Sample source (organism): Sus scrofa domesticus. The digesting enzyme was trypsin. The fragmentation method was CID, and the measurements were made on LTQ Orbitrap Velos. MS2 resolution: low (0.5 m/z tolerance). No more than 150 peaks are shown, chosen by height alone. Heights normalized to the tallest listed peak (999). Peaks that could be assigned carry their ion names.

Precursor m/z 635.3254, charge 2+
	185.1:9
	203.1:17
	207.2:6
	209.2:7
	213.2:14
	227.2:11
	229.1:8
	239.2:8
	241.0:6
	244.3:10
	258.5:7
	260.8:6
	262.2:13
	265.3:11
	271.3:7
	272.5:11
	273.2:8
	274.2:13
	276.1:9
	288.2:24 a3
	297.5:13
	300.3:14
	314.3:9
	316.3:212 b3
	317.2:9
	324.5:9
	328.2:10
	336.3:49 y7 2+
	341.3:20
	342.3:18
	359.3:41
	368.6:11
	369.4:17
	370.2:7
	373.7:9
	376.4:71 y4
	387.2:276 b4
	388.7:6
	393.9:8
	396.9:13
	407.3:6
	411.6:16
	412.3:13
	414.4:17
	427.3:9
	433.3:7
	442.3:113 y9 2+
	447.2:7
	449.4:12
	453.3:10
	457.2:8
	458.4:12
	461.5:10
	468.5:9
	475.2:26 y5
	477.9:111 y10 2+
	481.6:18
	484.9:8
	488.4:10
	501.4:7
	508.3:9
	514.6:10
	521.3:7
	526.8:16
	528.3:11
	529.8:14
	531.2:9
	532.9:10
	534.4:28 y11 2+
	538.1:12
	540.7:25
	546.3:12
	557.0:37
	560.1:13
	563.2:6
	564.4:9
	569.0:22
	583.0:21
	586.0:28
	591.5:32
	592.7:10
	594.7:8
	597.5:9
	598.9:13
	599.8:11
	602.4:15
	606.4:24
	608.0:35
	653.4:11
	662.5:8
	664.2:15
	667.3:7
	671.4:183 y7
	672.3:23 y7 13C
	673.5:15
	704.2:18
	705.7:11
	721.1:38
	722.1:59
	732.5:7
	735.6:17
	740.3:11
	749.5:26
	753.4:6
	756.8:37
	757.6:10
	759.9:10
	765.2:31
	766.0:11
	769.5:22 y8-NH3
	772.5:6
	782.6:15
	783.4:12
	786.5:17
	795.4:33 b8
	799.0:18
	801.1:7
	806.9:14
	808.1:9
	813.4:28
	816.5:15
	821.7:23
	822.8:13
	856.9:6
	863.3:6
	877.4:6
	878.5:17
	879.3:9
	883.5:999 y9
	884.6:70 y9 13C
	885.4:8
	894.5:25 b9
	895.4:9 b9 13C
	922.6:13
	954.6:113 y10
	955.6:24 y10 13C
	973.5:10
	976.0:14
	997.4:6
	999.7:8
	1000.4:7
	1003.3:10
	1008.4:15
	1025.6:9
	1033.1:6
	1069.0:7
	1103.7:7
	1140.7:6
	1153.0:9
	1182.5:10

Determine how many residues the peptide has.
Peptide length = 13 residues.

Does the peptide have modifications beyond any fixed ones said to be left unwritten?
None to report.

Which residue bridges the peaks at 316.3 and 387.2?
The interval measures 70.9 and matches alanine (A), residue mass 71.0.

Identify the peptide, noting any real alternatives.
SDIAPDPVVGGSR
Match probability: 99%

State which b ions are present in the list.
b3, b4, b8 and b9.

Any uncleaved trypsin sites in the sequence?
Zero.